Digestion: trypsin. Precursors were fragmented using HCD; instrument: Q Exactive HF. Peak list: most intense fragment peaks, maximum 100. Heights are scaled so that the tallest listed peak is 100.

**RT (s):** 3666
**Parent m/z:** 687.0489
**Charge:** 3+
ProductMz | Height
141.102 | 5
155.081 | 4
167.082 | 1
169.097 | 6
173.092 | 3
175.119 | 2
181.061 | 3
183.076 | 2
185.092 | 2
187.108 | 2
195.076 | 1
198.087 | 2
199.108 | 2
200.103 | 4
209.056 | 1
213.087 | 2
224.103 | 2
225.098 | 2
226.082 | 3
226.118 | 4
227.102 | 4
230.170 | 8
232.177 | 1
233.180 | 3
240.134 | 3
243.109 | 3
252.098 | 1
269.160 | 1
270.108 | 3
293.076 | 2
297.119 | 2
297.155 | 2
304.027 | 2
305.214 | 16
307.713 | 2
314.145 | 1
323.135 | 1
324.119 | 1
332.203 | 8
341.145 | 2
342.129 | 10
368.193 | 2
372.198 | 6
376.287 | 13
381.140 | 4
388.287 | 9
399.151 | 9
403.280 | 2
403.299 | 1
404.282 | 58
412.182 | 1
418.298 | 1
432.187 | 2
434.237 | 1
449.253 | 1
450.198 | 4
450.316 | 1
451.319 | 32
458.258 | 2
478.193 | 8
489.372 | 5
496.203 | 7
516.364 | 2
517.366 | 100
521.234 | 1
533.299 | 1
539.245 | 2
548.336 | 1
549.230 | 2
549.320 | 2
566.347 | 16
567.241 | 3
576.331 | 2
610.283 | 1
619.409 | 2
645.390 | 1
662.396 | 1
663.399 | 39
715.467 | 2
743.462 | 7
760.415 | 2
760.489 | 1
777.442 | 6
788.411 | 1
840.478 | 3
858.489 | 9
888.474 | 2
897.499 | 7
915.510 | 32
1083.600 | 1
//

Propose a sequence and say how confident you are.
[TMTpro]-VIPEDGPAAQNPDK[TMTpro]
Confidence: 99%
Other contenders: none

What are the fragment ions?
141.10 -> int PA-CO, 155.08 -> int GP, 169.10 -> int PA, 185.09 -> int PD-CO, 199.11 -> int PE-CO, 200.10 -> int AQ, 213.09 -> int PD, 226.12 -> int GPA, 227.10 -> int PE, 240.13 -> int PAA, 243.11 -> int QN, 270.11 -> int DGP, 297.16 -> int GPAA, 305.21 -> tag ion, 314.15 -> int AQN, 324.12 -> int PED-H2O, 332.20 -> y3^2, 341.15 -> int DGPA, 342.13 -> int PED, 368.19 -> int PAAQ, 376.29 -> a1, 399.15 -> int PEDG, 404.28 -> b1, 451.32 -> y1, 489.37 -> a2, 496.20 -> int PEDGP, 517.37 -> b2, 548.34 -> y2-H2O, 549.32 -> y2-NH3, 566.35 -> y2, 567.24 -> int PEDGPA, 645.39 -> y3-H2O, 663.40 -> y3, 715.47 -> a4, 743.46 -> b4, 760.42 -> y4-NH3, 777.44 -> y4, 840.48 -> b5-H2O, 858.49 -> b5, 888.47 -> y5-NH3, 897.50 -> b6-H2O, 915.51 -> b6, 1083.60 -> b8